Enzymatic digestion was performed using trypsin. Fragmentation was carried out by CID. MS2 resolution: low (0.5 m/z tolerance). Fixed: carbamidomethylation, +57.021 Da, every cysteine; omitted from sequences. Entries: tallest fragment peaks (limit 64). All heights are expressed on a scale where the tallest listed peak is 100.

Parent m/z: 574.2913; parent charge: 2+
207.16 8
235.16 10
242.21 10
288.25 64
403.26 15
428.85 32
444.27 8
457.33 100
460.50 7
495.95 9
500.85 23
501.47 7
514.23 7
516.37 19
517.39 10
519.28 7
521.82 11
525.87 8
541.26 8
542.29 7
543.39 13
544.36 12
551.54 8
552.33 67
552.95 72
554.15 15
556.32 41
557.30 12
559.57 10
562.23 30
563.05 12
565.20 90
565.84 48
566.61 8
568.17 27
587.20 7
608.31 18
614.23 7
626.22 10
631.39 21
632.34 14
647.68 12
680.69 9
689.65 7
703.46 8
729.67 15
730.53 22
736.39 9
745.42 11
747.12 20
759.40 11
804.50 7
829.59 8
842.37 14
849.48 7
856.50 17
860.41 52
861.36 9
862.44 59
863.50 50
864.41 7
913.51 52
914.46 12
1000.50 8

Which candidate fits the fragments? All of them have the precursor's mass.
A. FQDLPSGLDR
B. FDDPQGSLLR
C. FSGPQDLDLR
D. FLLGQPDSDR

Choose C, FSGPQDLDLR. Totals of matched b and y ions: 5 for A, 5 for B, 16 for C and 4 for D.

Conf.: 99%
Fragment ions:
  288.25 y2 +LR
  403.26 y3 +D
  516.37 y4 +L
  631.39 y5 +D
  759.40 y6 +Q
  856.50 y7 +P
  428.85 y7^2+
  913.51 y8 +G
  457.33 y8^2+
  1000.50 y9 +S
  500.85 y9^2+
  235.16 b2 +FS
  745.42 b7
  860.41 b8 +D
  842.37 b8-H2O
  207.16 a2
  565.20 precursor-H2O^2+
  861.36 b8 iso1
  914.46 y8 iso1